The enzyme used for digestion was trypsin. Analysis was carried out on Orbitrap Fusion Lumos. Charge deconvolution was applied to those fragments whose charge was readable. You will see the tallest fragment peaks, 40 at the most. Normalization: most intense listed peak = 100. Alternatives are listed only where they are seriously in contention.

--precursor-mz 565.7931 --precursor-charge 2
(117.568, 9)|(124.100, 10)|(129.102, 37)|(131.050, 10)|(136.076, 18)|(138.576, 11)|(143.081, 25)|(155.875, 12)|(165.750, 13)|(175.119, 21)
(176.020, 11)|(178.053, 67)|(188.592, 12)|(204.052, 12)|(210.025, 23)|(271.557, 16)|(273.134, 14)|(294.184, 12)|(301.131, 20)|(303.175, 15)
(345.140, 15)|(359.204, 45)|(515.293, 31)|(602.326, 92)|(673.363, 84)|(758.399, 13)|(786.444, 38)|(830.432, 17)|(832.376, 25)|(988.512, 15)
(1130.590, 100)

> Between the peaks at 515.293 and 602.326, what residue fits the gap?
Spacing 87.033 -> serine (S), residue mass 87.032.

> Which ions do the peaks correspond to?
* 175.119 = y1+ +R
* 359.204 = y3+ +PS
* 515.293 = y5+ +GV
* 602.326 = y6+ +S
* 673.363 = y7+ +A
* 786.444 = y8+ +L
* 988.512 = y10+ +SD
* 143.081 = b2+ +AA
* 345.140 = b4+ +SD

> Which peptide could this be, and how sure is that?
AASDLASGVPSR - 0.99

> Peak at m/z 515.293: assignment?
mz=515.293; ion=y5+; description=the last 5 residues (GVPSR), charge 1+

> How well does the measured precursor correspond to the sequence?
Computed m/z 565.7937, giving -1.0 ppm error.

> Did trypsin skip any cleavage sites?
None.